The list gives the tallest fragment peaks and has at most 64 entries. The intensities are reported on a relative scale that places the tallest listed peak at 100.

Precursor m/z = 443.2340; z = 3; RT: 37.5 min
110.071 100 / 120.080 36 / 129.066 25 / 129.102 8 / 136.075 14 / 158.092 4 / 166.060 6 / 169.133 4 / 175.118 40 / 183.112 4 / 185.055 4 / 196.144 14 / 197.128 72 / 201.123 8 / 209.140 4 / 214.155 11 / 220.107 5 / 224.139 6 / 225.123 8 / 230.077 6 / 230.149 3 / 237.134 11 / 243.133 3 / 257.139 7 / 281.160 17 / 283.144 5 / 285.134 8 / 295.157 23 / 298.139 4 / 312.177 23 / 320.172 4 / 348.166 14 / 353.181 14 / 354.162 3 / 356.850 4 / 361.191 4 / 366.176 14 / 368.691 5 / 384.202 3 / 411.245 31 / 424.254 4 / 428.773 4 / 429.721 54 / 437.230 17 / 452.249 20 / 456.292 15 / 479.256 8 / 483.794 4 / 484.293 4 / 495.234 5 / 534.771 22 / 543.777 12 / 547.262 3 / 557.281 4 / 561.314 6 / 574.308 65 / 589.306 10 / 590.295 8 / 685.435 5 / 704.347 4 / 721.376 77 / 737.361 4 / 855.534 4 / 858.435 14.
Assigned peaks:
- immonium H, 110.071
- immonium F, 120.080
- immonium Y, 136.075
- y1-17, 158.092
- y1, 175.118
- internal-VH-28, 209.140
- a2, 214.155
- b2-18, 224.139
- b2-17, 225.123
- internal-VH, 237.134
- internal-IE, 243.133
- internal-HF-28, 257.139
- internal-HF, 285.134
- b5-18^2+, 295.157
- y2, 312.177
- internal-EVH-18, 348.166
- b3-18, 353.181
- b3-17, 354.162
- y5^2+, 361.191
- internal-EVH, 366.176
- b6-18^2+, 368.691
- internal-VHF, 384.202
- y3, 411.245
- y6^2+, 429.721
- parent-18^3+, 437.230
- b4-18, 452.249
- y7^2+, 479.256
- y8-18^2+, 534.771
- y8^2+, 543.777
- internal-VHFY, 547.262
- y4-17, 557.281
- y4, 574.308
- b5-18, 589.306
- b5-17, 590.295
- y5-17, 704.347
- y5, 721.376
- b6-17, 737.361
- y6, 858.435
Candidate peptides: {"QIEVHFYVHR": 0.99}
Mods: none; Formula: C62H90N18O15; Mass error: -2.4 ppm; Share of listed intensity explained: 75%; Cleavages seen: 8 of 9; Precursor neutral mass: 1326.680 Da; Order not fixed by the main ion series: Q1-I2

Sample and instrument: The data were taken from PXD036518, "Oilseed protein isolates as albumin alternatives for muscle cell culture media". Proteins were digested with trypsin. The fragmentation method was HCD, and the measurements were made on Orbitrap Exploris 480.